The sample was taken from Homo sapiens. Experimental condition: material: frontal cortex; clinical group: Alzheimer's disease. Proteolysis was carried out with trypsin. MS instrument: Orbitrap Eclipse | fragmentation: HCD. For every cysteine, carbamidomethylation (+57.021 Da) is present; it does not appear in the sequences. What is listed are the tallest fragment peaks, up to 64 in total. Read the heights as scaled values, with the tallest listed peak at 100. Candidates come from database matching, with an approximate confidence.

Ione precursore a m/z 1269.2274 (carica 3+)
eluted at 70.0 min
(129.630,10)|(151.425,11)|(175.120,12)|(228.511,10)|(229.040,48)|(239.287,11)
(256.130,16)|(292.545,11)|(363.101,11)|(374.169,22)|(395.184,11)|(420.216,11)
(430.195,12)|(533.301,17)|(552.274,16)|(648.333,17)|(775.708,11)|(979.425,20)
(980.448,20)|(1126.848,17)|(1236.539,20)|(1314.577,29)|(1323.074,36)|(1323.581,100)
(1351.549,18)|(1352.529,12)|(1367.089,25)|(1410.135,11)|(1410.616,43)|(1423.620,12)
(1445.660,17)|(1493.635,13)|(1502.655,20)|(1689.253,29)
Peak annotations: y1 at 175.120 | y4 at 420.216 | y5 at 533.301 | y6 at 648.333 | y9 at 979.425 | y11 at 1236.539 | y12 at 1351.549 | y14 at 1493.635 | y25++ at 1323.074 | y27++ at 1410.135 | b5 at 430.195 | y25-NH3++ at 1314.577 | int. SPA at 256.130 | int. PEF at 374.169 | int. PPDNK at 552.274 | y25++ M+1 at 1323.581
Best hit: SSSPAPEFLASSPPDNKSPDEATAADQESEDDLSASR
Reliability: good
PTMs: none | Molecular formula: C156H241N43O68 | Calculated mass: 3804.6722 Da | Precursor error: -3.1 ppm | Backbone bonds with an ion: 11 of 36 | Protein: FERM, ARHGEF and pleckstrin domain-containing protein 1 (FARP1, Q9Y4F1) | Stretches of unproven order: S1-A5, P6-A10, P13-T23, Q27-E28, S29-D31, S34-S36